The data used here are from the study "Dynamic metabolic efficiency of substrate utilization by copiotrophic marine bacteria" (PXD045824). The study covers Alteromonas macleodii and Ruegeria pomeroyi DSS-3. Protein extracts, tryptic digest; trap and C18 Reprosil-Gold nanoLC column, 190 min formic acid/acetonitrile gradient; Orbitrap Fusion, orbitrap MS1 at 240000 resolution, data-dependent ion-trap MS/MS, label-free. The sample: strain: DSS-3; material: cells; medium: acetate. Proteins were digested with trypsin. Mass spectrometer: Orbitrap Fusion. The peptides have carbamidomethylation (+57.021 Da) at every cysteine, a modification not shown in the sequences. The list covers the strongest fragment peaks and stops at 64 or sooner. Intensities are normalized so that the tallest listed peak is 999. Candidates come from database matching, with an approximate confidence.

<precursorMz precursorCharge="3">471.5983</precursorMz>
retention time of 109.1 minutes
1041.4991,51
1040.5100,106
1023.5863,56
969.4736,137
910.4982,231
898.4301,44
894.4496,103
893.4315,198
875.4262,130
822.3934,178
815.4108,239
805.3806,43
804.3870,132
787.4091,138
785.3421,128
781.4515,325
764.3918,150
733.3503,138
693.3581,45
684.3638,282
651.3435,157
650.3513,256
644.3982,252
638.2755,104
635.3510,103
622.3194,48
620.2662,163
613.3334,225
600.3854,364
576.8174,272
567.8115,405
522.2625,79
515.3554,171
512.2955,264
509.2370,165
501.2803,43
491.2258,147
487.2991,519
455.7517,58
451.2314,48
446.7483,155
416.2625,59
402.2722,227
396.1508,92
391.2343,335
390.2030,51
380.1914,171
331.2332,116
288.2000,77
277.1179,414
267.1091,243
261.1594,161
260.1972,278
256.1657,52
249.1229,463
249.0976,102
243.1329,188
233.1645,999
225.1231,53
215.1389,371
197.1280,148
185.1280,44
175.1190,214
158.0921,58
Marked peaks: 260.1972 y2 +LK, 331.2332 y3 +A, 402.2722 y4 +A, 515.3554 y5 +I, 644.3982 y6 +E, 781.4515 y7 +H, 391.2343 y7++, 910.4982 y8 +E, 455.7517 y8++, 1023.5863 y9 +L, 512.2955 y9++, 576.8174 y10++ +E, 650.3513 y11++ +F, 261.1594 b2 +LF, 390.2030 b3 +E, 898.4301 b7, 446.7483 y8-H2O++, 567.8115 y10-H2O++, 233.1645 a2, 256.1657 int(IAA), 380.1914 int(LEH), 396.1508 int(EHE), 451.2314 int(HEIA), 509.2370 int(ELEH)
Possible identities:
  LFELEHEIAALK (99%)
PTMs: none
Theoretical neutral mass: 1411.7711 Da
Mass error: +1.4 ppm
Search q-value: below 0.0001
Protein match: Uncharacterized protein (SPO0982, Q5LUS1)
Location: 290-301
Taxon: Ruegeria pomeroyi
Order not shown by the fragments: L11-K12